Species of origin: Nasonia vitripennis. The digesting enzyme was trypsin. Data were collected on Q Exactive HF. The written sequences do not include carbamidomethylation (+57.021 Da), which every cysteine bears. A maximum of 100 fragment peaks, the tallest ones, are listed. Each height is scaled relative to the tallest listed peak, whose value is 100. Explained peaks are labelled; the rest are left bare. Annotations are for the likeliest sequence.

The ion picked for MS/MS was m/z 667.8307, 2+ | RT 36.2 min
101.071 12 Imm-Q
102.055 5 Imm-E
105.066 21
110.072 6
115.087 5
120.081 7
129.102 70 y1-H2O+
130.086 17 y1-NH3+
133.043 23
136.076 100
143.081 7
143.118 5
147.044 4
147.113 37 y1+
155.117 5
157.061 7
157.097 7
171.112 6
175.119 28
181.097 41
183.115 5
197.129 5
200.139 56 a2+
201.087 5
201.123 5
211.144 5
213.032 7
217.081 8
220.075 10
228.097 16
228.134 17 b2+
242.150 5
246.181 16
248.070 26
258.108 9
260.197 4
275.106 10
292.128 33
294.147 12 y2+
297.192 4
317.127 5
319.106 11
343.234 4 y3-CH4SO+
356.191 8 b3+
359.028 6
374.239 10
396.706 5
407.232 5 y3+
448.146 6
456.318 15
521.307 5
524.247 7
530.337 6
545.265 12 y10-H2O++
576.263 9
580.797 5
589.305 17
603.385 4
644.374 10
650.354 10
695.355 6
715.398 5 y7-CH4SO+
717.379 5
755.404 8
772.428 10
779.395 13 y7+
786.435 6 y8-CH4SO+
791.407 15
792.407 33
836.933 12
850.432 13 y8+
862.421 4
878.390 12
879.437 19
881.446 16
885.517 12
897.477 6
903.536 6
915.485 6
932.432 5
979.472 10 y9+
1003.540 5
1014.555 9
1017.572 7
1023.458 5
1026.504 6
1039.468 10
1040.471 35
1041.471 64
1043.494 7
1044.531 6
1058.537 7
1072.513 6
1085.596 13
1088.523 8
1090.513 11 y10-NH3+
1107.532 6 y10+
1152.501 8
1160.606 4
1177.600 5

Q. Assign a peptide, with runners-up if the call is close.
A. NIQEAGTDVIM[+15.9949]K
P(correct): 0.90
Apparently also in the isolation window: GVCNGDKFPIVK/2 at m/z 667.35, with b2+ 157.097, y2+ 246.181, b3+ 317.127, y4+ 456.318, y5+ 603.385, y9+ 1017.572, b10+ 1088.523, y10+ 1177.600